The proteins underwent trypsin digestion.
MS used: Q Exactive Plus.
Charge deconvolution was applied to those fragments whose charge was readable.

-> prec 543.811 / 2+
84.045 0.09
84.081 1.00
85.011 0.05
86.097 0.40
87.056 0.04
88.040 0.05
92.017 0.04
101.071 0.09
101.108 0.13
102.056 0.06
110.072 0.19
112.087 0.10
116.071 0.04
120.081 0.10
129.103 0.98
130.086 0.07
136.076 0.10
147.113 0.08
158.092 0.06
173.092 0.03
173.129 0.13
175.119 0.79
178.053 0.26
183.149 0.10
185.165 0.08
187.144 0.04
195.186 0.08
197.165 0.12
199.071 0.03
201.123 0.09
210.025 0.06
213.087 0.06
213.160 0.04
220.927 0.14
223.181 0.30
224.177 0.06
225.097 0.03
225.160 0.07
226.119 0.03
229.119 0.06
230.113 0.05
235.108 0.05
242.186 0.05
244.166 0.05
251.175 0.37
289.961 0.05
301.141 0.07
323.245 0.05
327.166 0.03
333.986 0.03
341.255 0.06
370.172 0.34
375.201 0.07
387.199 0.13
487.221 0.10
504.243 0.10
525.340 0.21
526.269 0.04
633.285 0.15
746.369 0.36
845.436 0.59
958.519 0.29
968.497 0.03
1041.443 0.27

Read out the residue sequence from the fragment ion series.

Converting the precursor at m/z 543.811 (2+) to neutral mass gives 1085.607 Da.

y ladder from the C-terminus, baseline water + proton = 19.018:
y1 175.119: +156.101 = R
y3 375.201: +200.082 = a gap that fits A + E (order open)
y4 504.243: +129.042 = E
y5 633.285: +129.042 = E
y6 746.369: +113.084 = L/I
y7 845.436: +99.067 = V
y8 958.519: +113.083 = L/I
Difference between MH+ and the last y ion: 128.10 = K

Start at 1.007 (a proton) and follow the b series from the N-terminus:
b2 242.186: +241.179 = a gap that fits K + L/I (order open)
b3 341.255: +99.069 = V

That gives KLVLEE<gap 200.082>R; these steps do not settle the rest. L stands for leucine or isoleucine, which have the same mass.

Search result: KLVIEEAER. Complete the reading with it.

Gap 200.082 -> AE (200.080)
Calculated mass 1085.608 Da; observed 1085.607 Da.

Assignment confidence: 0.99
Labelled peaks: [(84.081, "immonium K-NH3"), (175.119, "y1"), (845.436, "y7"), (86.097, "immonium L/I"), (746.369, "y6"), (958.519, "y8"), (633.285, "y5"), (101.108, "a1"), (504.243, "y4"), (487.221, "y4-NH3"), (112.087, "immonium R-NH3"), (84.045, "immonium E-H2O"), (375.201, "y3"), (225.160, "b2-NH3"), (341.255, "b3"), (158.092, "y1-NH3"), (224.177, "b2-H2O"), (102.056, "immonium E"), (242.186, "b2"), (323.245, "b3-H2O")]